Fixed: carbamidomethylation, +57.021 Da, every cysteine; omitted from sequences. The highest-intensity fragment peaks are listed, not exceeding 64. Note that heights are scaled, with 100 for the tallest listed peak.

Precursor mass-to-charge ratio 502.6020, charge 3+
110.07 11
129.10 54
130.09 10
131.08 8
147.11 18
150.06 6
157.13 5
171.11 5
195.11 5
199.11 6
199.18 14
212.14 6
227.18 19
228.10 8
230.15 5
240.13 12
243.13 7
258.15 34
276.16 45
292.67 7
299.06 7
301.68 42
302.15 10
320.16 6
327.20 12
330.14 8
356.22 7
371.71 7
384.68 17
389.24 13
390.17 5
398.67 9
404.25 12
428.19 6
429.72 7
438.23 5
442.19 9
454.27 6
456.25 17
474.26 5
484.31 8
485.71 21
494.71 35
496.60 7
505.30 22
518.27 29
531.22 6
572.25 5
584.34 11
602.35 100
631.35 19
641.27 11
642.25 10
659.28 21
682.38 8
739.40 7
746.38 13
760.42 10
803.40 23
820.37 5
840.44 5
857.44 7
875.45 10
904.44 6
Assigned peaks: {"147.11": "y1", "276.16": "y2", "404.25": "y3", "505.30": "y4", "602.35": "y5", "301.68": "y5^2", "760.42": "y7", "875.45": "y8", "195.11": "b3^2", "518.27": "b4", "631.35": "b5", "746.38": "b6", "803.40": "b7", "904.44": "b8", "129.10": "y1-H2O", "130.09": "y1-NH3", "258.15": "y2-H2O", "584.34": "y5-H2O", "292.67": "y5-H2O^2", "371.71": "y7-H2O^2", "857.44": "y8-H2O", "212.14": "b2-CH4SO", "454.27": "b4-CH4SO", "682.38": "b6-CH4SO", "739.40": "b7-CH4SO", "840.44": "b8-CH4SO", "496.60": "parent-H2O^3", "171.11": "int TP-CO", "199.11": "int TP", "230.15": "int TK", "243.13": "int LE", "327.20": "int PTK", "356.22": "int LEL", "390.17": "int M[+15.9949]LE", "456.25": "int PTKE"}
Best candidate: KM[+15.9949]LELDGTPTKEK 99%
Elemental formula: C64H112N16O23S | Calculated monoisotopic mass: 1504.7807 Da | Precursor error: +2.3 ppm | Intensity explained: 66% | Order not shown by the fragments: K1-L3

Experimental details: organism=Borreliella burgdorferi.